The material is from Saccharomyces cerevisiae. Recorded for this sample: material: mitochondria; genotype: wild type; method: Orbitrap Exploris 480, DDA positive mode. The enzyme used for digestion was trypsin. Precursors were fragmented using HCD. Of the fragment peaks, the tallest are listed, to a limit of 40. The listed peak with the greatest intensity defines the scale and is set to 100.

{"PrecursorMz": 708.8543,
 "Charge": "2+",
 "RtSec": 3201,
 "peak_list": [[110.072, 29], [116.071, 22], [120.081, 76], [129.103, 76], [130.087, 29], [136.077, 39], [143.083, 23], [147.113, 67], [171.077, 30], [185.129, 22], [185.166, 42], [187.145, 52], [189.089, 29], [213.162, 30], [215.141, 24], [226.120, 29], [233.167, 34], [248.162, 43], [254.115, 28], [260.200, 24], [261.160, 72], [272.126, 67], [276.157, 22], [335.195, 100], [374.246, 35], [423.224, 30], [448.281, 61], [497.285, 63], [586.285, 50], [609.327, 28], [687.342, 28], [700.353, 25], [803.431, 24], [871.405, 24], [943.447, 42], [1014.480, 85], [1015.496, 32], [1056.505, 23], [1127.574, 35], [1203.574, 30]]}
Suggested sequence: STTLADEIYFEK
Assignment confidence: 0.99
Modified residues: none
Explained intensity: 42%
Backbone bonds with an ion: 8 of 11
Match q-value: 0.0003
Source protein: DNA-directed RNA polymerase, mitochondrial (RPO41, P13433)
Residues: 1262-1273
Measured neutral mass: 1415.694 Da
Assigned peaks:
120.081 → Imm-F
129.103 → y1-H2O
130.087 → y1-NH3
136.077 → Imm-Y
147.113 → y1
171.077 → b2-H2O
189.089 → b2
272.126 → b3-H2O
276.157 → y2
423.224 → y3
586.285 → y4
943.447 → y7
1014.480 → y8
1127.574 → y9